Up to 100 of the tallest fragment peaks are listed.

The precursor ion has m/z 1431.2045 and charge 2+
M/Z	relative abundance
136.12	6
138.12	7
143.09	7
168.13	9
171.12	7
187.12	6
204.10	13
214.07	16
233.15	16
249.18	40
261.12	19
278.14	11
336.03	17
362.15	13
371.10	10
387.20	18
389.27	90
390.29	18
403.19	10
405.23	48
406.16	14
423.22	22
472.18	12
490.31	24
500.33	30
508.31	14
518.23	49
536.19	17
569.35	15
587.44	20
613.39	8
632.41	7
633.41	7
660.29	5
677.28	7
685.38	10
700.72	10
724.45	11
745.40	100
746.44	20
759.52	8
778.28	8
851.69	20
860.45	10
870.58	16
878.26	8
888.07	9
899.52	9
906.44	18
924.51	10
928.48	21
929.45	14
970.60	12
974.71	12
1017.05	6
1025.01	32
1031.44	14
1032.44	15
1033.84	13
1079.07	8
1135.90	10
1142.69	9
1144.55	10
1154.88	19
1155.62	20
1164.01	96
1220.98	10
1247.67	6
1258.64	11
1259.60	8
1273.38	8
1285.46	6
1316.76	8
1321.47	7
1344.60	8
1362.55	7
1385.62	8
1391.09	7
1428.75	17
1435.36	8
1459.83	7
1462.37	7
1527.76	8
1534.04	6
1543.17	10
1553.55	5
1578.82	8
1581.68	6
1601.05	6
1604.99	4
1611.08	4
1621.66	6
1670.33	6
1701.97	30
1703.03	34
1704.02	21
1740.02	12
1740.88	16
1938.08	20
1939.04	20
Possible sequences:
* TM(ox)SSIPYQPTPTLGLNLGNDPDRGTSI (prob. 98%)
Modifications: oxidation on M2
Chemical formula: C122H197N33O44S
Theoretical neutral mass: 2860.3913 Da
Source protein: Glutamate receptor ionotropic, delta-2 (Grid2, Q61625)
Species: Mus musculus
Residues whose order the peaks leave open: T1-M2, P9-T10, P11-L13, G14-L15, P21-I27
Explained peaks:
mz,ion
745.40,y7
860.45,y8
974.71,y9
1031.44,y10
1144.55,y11
1258.64,y12
1428.75,y14
1740.02,y17
870.58,y17²⁺
1938.08,y19
1033.84,y20²⁺
1164.01,y22²⁺
249.18,b2
336.03,b3
423.22,b4
536.19,b5
633.41,b6
924.51,b8
405.23,b4-H2O
518.23,b5-H2O
778.28,b7-H2O
906.44,b8-H2O
508.31,a5
136.12,Y immonium
406.16,b4-H2O+i
746.44,y7+i
1259.60,y12+i
1939.04,y19+i

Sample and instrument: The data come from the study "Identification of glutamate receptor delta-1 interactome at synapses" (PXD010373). Sample: Mus musculus. The sample: strain: Swiss; material: brain synaptic membrane fraction; time: postnatal day 15; extract: immunoprecipitation, on-bead tryptic digest. Digestion was done with trypsin. MS/MS on Orbitrap Fusion Lumos, fragmentation by HCD. Expect fragment mass errors of up to 0.5 m/z.